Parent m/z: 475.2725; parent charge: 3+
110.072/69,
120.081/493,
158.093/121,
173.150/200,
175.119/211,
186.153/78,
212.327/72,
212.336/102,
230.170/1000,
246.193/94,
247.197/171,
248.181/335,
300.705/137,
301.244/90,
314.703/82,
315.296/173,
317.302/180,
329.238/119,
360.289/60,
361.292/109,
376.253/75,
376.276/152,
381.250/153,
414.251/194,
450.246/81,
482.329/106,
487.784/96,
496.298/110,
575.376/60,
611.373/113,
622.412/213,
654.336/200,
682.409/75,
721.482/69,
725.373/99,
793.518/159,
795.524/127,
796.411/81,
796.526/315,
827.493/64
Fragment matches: 175.12 -> y1 +R; 450.25 -> y3 +QF; 654.34 -> y5 +GF; 725.37 -> y6 +A; 796.41 -> y7 +A; 314.70 -> b3^2 +[TMT6plex]-RLE; 827.49 -> b6 +AAG; 414.25 -> b6^2; 487.78 -> b7^2 +F; 158.09 -> y1-NH3; 482.33 -> b2-NH3; 611.37 -> b3-NH3; 682.41 -> b4-NH3; 120.08 -> Imm-F; 230.17 -> whole tag
Match: [TMT6plex]-RLEAAGFQFR
Match confidence: very strong
Modified residues: a TMT 6/10/11-plex tag on the N-terminus; Elemental formula: C62[13C]4H103N18[15N]O16; Monoisotopic mass: 1422.7935 Da; Precursor mass error: +1.5 ppm; Measured neutral mass: 1422.796 Da; Residues whose order the peaks leave open: R1-E3, Q8-F9

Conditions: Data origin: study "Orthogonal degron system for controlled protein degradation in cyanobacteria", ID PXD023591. Origin (species): Synechococcus elongatus PCC 7942 = FACHB-805. Proteins were digested with trypsin.